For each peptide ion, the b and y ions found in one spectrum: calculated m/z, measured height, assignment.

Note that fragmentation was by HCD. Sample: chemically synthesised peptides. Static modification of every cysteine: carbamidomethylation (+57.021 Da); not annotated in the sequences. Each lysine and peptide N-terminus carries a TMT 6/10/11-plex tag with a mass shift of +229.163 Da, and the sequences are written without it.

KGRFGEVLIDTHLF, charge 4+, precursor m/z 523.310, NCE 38
MZ: 166.09 | ab: 4 | ion: y1
MZ: 279.17 | ab: 6 | ion: y2
MZ: 378.57 | ab: 10 | ion: b6 3+
MZ: 411.59 | ab: 8 | ion: b7 3+
MZ: 416.23 | ab: 2 | ion: y3
MZ: 449.28 | ab: 28 | ion: b8 3+
MZ: 486.98 | ab: 12 | ion: b9 3+
MZ: 517.28 | ab: 2 | ion: y4
MZ: 525.32 | ab: 100 | ion: b10 3+
MZ: 559.00 | ab: 13 | ion: b11 3+
MZ: 567.35 | ab: 13 | ion: b6 2+
MZ: 616.88 | ab: 16 | ion: b7 2+
MZ: 673.42 | ab: 33 | ion: b8 2+
MZ: 729.96 | ab: 7 | ion: b9 2+
MZ: 787.48 | ab: 40 | ion: b10 2+
MZ: 838.00 | ab: 6 | ion: b11 2+

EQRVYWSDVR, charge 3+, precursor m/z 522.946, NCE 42
MZ: 175.12 | ab: 27 | ion: y1
MZ: 274.19 | ab: 100 | ion: y2
MZ: 322.19 | ab: 9 | ion: b3 2+
MZ: 359.21 | ab: 9 | ion: b1
MZ: 371.72 | ab: 2 | ion: b4 2+
MZ: 453.26 | ab: 4 | ion: b5 2+
MZ: 476.25 | ab: 4 | ion: y4
MZ: 487.27 | ab: 4 | ion: b2
MZ: 546.30 | ab: 3 | ion: b6 2+
MZ: 589.81 | ab: 4 | ion: b7 2+
MZ: 604.81 | ab: 2 | ion: y9 2+
MZ: 647.32 | ab: 31 | ion: b8 2+
MZ: 662.33 | ab: 6 | ion: y5
MZ: 696.86 | ab: 1 | ion: b9 2+
MZ: 825.39 | ab: 4 | ion: y6
MZ: 924.46 | ab: 2 | ion: y7

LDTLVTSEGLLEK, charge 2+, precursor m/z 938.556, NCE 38
MZ: 343.25 | ab: 35 | ion: b1
MZ: 376.28 | ab: 80 | ion: y1
MZ: 458.28 | ab: 100 | ion: b2
MZ: 459.28 | ab: 10 | ion: y6 2+
MZ: 505.32 | ab: 38 | ion: y2
MZ: 559.33 | ab: 50 | ion: b3
MZ: 618.40 | ab: 27 | ion: y3
MZ: 672.41 | ab: 55 | ion: b4
MZ: 731.49 | ab: 7 | ion: y4
MZ: 771.48 | ab: 39 | ion: b5
MZ: 788.51 | ab: 27 | ion: y5
MZ: 872.53 | ab: 13 | ion: b6
MZ: 917.55 | ab: 9 | ion: y6
MZ: 959.56 | ab: 5 | ion: b7
MZ: 1004.58 | ab: 15 | ion: y7
MZ: 1088.60 | ab: 8 | ion: b8
MZ: 1105.63 | ab: 24 | ion: y8
MZ: 1145.63 | ab: 12 | ion: b9
MZ: 1204.70 | ab: 12 | ion: y9
MZ: 1258.71 | ab: 9 | ion: b10
MZ: 1317.78 | ab: 3 | ion: y10
MZ: 1371.79 | ab: 4 | ion: b11
MZ: 1418.83 | ab: 7 | ion: y11
MZ: 1500.84 | ab: 3 | ion: b12
MZ: 1533.86 | ab: 3 | ion: y12

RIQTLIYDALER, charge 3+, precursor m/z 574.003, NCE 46
MZ: 175.12 | ab: 100 | ion: y1
MZ: 193.64 | ab: 21 | ion: b1 2+
MZ: 250.18 | ab: 2 | ion: b2 2+
MZ: 304.16 | ab: 11 | ion: y2
MZ: 314.21 | ab: 11 | ion: b3 2+
MZ: 364.73 | ab: 28 | ion: b4 2+
MZ: 386.27 | ab: 14 | ion: b1
MZ: 417.25 | ab: 7 | ion: y3
MZ: 421.28 | ab: 39 | ion: b5 2+
MZ: 477.82 | ab: 29 | ion: b6 2+
MZ: 488.28 | ab: 92 | ion: y4
MZ: 499.36 | ab: 22 | ion: b2
MZ: 559.35 | ab: 8 | ion: b7 2+
MZ: 603.31 | ab: 29 | ion: y5
MZ: 616.86 | ab: 59 | ion: b8 2+
MZ: 627.41 | ab: 5 | ion: b3
MZ: 652.38 | ab: 3 | ion: b9 2+
MZ: 728.46 | ab: 13 | ion: b4
MZ: 766.37 | ab: 42 | ion: y6
MZ: 841.55 | ab: 18 | ion: b5
MZ: 879.46 | ab: 19 | ion: y7
MZ: 954.63 | ab: 8 | ion: b6
MZ: 992.54 | ab: 6 | ion: y8
MZ: 1093.59 | ab: 3 | ion: y9
MZ: 1221.65 | ab: 2 | ion: y10
MZ: 1232.72 | ab: 14 | ion: b8
MZ: 1334.73 | ab: 2 | ion: y11

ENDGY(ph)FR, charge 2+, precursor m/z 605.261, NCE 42
MZ: 175.12 | ab: 89 | ion: y1
MZ: 322.19 | ab: 13 | ion: y2
MZ: 359.21 | ab: 31 | ion: b1
MZ: 473.26 | ab: 22 | ion: b2
MZ: 588.28 | ab: 63 | ion: b3
MZ: 622.24 | ab: 100 | ion: y4
MZ: 645.30 | ab: 66 | ion: b4
MZ: 737.27 | ab: 7 | ion: y5
MZ: 851.31 | ab: 14 | ion: y6
MZ: 888.33 | ab: 16 | ion: b5